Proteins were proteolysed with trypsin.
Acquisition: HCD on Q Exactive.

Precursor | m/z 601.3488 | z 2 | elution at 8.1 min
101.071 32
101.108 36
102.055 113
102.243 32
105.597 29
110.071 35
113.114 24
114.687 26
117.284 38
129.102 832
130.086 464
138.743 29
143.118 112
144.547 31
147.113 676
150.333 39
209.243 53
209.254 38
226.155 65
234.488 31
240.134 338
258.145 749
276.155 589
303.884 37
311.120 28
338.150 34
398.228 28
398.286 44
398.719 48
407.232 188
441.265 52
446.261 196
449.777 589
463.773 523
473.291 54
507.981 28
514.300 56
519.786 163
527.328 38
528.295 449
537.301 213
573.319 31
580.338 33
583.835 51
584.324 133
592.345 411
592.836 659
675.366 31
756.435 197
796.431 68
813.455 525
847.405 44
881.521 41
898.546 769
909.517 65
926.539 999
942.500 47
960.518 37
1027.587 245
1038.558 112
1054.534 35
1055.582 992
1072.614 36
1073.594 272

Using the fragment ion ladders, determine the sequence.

From precursor m/z 601.3488 and charge 2+, the neutral mass comes to 1200.683 Da.

y ladder, starting at 19.018 for water plus a proton, read from the C-terminus:
y1 147.113: +128.095 = K
y2 276.155: +129.042 = E
y4 446.261: +170.106 = a gap consistent with A + V, or G + L/I
y6 675.366: +229.105 = a gap consistent with Q + T
y8 960.518: +285.152 = a gap consistent with E + R, or V + W
y9 1073.594: +113.076 = L/I
What is left from the last y ion to MH+: 128.10 = K

b ions, from the N-terminus, starting at a proton (1.007):
b? 398.286: +397.279 = an unread stretch
b? 527.328: +129.042 = E
b? 756.435: +229.107 = a gap consistent with Q + T
b? 813.455: +57.020 = G
b? 926.539: +113.084 = L/I
b? 1055.582: +129.043 = E
Difference between MH+ less water and the last b ion: 128.10 = K

Across the two ladders, b 398.286 to the complement of y 960.518: 156.11 = R

From these steps alone: KLRE[229.107 Da]GLEK. Read L as L or I.

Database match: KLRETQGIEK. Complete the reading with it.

TQ accounts for the 229.107 gap (calc. 229.106).
The peptide's calculated mass is 1200.683 Da.

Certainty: very high
Identified fragments: 101.07: imm(Q), 101.11: a1, 102.06: imm(E), 129.10: y1-H2O, 130.09: y1-NH3, 147.11: y1, 258.15: y2-H2O, 276.16: y2, 398.23: b7-H2O^2, 398.29: b3, 398.72: b7-NH3^2, 407.23: b7^2, 446.26: y4, 463.77: b8^2, 519.79: b9-NH3^2, 527.33: b4, 528.30: b9^2, 537.30: y9^2, 592.35: p-H2O^2, 592.84: p-NH3^2, 675.37: y6, 756.44: b6, 796.43: b7-NH3, 813.46: b7, 898.55: a8, 909.52: b8-NH3, 926.54: b8, 942.50: y8-H2O, 960.52: y8, 1027.59: a9, 1038.56: b9-NH3, 1055.58: b9, 1073.59: y9